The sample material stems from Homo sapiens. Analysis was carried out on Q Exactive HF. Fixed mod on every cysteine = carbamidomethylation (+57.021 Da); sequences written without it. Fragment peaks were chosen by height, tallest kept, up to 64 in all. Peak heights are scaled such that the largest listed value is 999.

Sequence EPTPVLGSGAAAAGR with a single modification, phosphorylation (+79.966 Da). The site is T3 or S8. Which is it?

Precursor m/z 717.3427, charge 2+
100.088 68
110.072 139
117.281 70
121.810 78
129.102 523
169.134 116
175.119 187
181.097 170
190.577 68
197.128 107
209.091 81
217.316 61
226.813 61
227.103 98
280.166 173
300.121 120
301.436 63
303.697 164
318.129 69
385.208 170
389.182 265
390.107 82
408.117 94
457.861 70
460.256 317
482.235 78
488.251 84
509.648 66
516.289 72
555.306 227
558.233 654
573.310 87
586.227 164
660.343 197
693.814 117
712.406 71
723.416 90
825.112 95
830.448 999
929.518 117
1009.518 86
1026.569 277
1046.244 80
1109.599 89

T3 carries the modification: EPT(ph)PVLGSGAAAAGR. It is T3, and not S8, that fits y8 at 660.343, y10 at 830.448 and y12 at 1026.569.

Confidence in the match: firm, 99%
Fragment ions: {"internal PV-CO": 169.134, "y1": 175.119, "internal PV": 197.128, "b2-H2O": 209.091, "b2": 227.103, "b3-H2O": 390.107, "b3": 408.117, "y6": 516.289, "y13-H3PO4(2+)": 555.306, "y7": 573.310, "b5-H2O": 586.227, "y8": 660.343, "y10": 830.448, "y11": 929.518, "y12": 1026.569, "y13-H3PO4": 1109.599}